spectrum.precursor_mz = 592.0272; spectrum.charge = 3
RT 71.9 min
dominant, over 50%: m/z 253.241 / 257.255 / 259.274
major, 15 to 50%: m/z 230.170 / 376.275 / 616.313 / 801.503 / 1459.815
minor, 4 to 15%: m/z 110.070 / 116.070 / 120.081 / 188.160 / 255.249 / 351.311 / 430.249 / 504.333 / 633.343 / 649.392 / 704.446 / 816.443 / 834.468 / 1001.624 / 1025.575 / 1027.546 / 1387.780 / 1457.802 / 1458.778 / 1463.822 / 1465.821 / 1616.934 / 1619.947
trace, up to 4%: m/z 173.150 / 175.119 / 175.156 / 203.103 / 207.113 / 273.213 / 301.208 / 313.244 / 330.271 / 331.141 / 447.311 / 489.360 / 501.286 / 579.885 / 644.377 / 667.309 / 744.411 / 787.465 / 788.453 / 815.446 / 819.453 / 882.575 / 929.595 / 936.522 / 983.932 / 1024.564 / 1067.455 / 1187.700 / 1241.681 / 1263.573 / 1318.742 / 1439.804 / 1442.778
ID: [+229.1629]-AEADK[+229.1629]PLSGAK[+229.1629] (good, 90%)
Formula: C70[13C]12H139N16[15N]3O23 | Precursor mass error: -0.4 ppm | Intensity explained: 22% | Bonds covered: 9 of 10 | Observed mass: 1773.060 Da
Fragment annotation:
whole tag: 230.17
a1: 273.21
b1: 301.21
y1: 376.28
b2: 430.25
y2: 447.31
b3: 501.29
y3: 504.33
y7^2: 579.89
b4: 616.31
y5: 704.45
y6: 801.50

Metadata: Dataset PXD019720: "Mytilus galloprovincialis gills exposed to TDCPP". The sample was prepared from Mytilus galloprovincialis. Gill proteins extracted in urea/thiourea/CHAPS, pooled (4 gills), acetone-precipitated, reduced, alkylated, trypsin-digested, TMT6plex-labelled, high-pH reversed-phase fractionated (8 fractions); nanoLC-MS/MS on an LTQ Orbitrap Elite. Experimental condition: run type: fraction series; material: gills; mixed conditions: control, solvent control (acetone) and TDCPP 10 µg/L at 7 and 28 days; extract: high pH reversed-phase peptide fraction; fraction: fraction 4. Digest: trypsin. Run on LTQ Orbitrap Elite.